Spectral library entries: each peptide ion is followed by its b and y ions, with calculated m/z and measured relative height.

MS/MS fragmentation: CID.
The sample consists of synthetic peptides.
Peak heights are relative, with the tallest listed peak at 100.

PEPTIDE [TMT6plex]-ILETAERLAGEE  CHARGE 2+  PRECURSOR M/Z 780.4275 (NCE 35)
343.25 34 b1
405.16 7 y4
437.72 2 y8²⁺
456.34 27 b2
488.24 2 y9²⁺
518.25 23 y5
521.81 38 b7²⁺
552.76 5 y10²⁺
578.35 50 b8²⁺
585.38 41 b3
609.30 18 y11²⁺
613.87 39 b9²⁺
642.38 36 b10²⁺
674.35 43 y6
686.43 98 b4
706.90 100 b11²⁺
757.47 98 b5
803.39 7 y7
874.43 45 y8
886.51 25 b6
975.47 38 y9
1042.61 16 b7
1104.52 34 y10
1155.69 23 b8
1217.60 59 y11
1226.73 7 b9
1283.75 2 b10

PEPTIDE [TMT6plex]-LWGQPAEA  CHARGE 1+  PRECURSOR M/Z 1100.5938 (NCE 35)
343.25 7 b1
387.19 3 y4
529.33 16 b2
586.36 16 b3
714.41 100 b4
758.35 5 y7
811.47 3 b5
882.50 15 b6
1011.55 54 b7

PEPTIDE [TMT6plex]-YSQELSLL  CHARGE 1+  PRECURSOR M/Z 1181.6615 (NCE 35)
393.23 6 b1
480.27 5 b2
574.34 1 y5
608.32 14 b3
737.37 75 b4
850.45 80 b5
937.48 100 b6
1050.57 83 b7

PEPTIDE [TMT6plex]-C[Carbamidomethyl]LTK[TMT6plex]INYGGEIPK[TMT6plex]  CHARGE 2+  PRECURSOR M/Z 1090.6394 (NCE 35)
376.28 14 y1
390.20 4 b1
473.33 100 y2
503.28 3 b2
586.41 16 y3
594.86 2 b6²⁺
604.33 4 b3
676.39 2 b7²⁺
704.90 2 b8²⁺
715.46 2 y4
733.42 4 b9²⁺
772.48 6 y5
788.98 7 y10²⁺
797.94 44 b10²⁺
829.50 17 y6
839.50 4 y11²⁺
854.48 22 b11²⁺
896.04 7 y12²⁺
903.01 6 b12²⁺
961.59 29 b4
992.56 12 y7
1074.67 23 b5
1106.60 16 y8
1188.72 18 b6
1219.69 15 y9
1351.78 20 b7
1408.80 9 b8
1465.82 4 b9
1576.95 7 y10
1594.87 60 b10
1677.99 6 y11
1707.95 90 b11
1791.08 2 y12
1805.00 2 b12

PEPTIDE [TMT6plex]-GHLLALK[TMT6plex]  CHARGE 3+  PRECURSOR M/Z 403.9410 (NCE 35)
212.63 2 b2²⁺
245.18 2 y2²⁺
269.17 39 b3²⁺
280.70 2 y3²⁺
325.71 94 b4²⁺
337.24 6 y4²⁺
361.23 100 b5²⁺
376.28 57 y1
393.79 3 y5²⁺
417.77 14 b6²⁺
424.25 27 b2
489.36 49 y2
537.33 36 b3
560.40 74 y3
650.42 4 b4
673.48 6 y4
721.46 3 b5

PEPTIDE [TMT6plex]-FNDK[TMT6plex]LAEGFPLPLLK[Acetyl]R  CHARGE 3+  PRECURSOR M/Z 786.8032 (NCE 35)
334.73 4 y5²⁺
377.24 3 b1
439.79 2 y7²⁺
458.31 4 y3
482.29 5 b4²⁺
491.28 3 b2
538.83 19 b5²⁺
541.84 1 y9²⁺
574.35 20 b6²⁺
606.31 33 b3
638.87 30 b7²⁺
667.38 39 b8²⁺
668.45 30 y5
740.91 100 b9²⁺
781.53 2 y6
789.44 6 b10²⁺
845.98 37 b11²⁺
877.05 79 y13²⁺
878.58 80 y7
934.56 2 y14²⁺
951.05 14 b13²⁺
963.57 1 b4
991.59 8 y15²⁺
1007.59 8 b14²⁺
1025.65 4 y8
1076.65 1 b5
1082.67 26 y9
1092.65 11 b15²⁺
1147.69 2 b6
1211.71 11 y10
1282.75 6 y11
1395.84 1 y12
1480.82 4 b9

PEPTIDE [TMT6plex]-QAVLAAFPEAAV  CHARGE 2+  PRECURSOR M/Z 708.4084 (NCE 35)
486.26 51 y5
528.33 5 b3
633.32 32 y6
641.42 8 b4
712.46 2 b5
775.40 3 y8
783.49 46 b6
888.48 3 y9
930.56 100 b7
1156.66 2 b9

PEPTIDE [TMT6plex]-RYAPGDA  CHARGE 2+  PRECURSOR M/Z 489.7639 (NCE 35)
359.16 9 y4
386.27 2 b1
387.73 2 b5²⁺
430.19 2 y5
445.24 100 b6²⁺
549.33 1 b2
620.37 5 b3

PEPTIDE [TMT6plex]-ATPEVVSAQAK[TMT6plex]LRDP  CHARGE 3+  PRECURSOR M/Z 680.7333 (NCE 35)
301.21 14 b1
402.26 29 b2
607.86 29 y9²⁺
628.35 100 b4
706.92 43 y11²⁺
727.42 71 b5
771.45 43 y12²⁺
819.97 71 y13²⁺
826.49 29 b6
827.50 43 b12²⁺
870.50 43 y14²⁺
928.58 14 y6